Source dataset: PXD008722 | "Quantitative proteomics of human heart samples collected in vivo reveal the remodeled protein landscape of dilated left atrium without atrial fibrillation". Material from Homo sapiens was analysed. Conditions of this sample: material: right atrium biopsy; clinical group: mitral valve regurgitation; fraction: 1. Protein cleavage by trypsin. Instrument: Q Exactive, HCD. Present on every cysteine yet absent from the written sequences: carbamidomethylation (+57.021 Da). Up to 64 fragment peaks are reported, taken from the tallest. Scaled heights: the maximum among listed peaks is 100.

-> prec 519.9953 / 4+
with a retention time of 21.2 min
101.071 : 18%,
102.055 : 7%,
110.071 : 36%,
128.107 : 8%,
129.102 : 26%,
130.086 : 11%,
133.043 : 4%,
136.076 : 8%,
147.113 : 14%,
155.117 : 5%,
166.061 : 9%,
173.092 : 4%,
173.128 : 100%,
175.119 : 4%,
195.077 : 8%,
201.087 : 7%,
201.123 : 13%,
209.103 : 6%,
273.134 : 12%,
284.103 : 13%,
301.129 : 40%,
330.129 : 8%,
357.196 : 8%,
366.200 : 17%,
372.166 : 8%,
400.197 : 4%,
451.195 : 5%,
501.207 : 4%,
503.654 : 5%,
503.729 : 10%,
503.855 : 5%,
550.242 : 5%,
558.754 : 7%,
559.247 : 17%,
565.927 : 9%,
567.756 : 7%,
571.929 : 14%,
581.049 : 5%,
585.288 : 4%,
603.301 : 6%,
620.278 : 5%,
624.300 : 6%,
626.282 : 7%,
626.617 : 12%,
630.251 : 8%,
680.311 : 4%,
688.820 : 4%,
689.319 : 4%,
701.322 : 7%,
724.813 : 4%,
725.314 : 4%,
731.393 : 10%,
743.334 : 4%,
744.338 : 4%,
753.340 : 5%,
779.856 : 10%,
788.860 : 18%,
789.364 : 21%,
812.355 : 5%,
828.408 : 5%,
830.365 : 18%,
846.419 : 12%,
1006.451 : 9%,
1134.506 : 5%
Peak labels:
* 173.128 = a2
* 301.129 = internal-YH
* 110.071 = H immonium
* 129.102 = y1-H2O
* 789.364 = y13++ iso1
* 788.860 = y13++
* 830.365 = b7
* 101.071 = Q immonium
* 366.200 = y6++
* 559.247 = y9-NH3++
* 571.929 = y14+++
* 147.113 = y1
* 201.123 = b2
* 273.134 = internal-YH-CO
* 846.419 = y7
* 626.617 = y15+++ iso1
* 130.086 = y1-NH3
* 779.856 = y13-H2O++
* 503.729 = y8++
* 731.393 = y6
* 1006.451 = y8
* 136.076 = Y immonium
* 372.166 = internal-YHA
* 357.196 = y6-H2O++
* 330.129 = internal-AEE
* 626.282 = y15+++
* 558.754 = y9-H2O++
* 102.055 = E immonium
* 567.756 = y9++
* 701.322 = b6
* 201.087 = internal-AE
* 209.103 = internal-HA
* 624.300 = y10++
* 753.340 = y12++
* 1134.506 = y9
* 828.408 = y7-H2O
* 812.355 = b7-H2O
* 501.207 = internal-YHAE
* 400.197 = internal-VYH
* 744.338 = y12-H2O++
* 133.043 = C(cam) immonium
* 680.311 = y11-NH3++
* 689.319 = y11++ iso1
* 173.092 = internal-AE-CO
* 688.820 = y11++
What it could be:
- TVYHAEEIQCN(deam)GRSFHK: near certain, 99%
Calculated mass: 2075.9483 Da
Intensity explained: 83%
Backbone bonds with an ion: 11 of 16
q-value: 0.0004
Taxon: Homo sapiens
Neutral mass: 2075.952 Da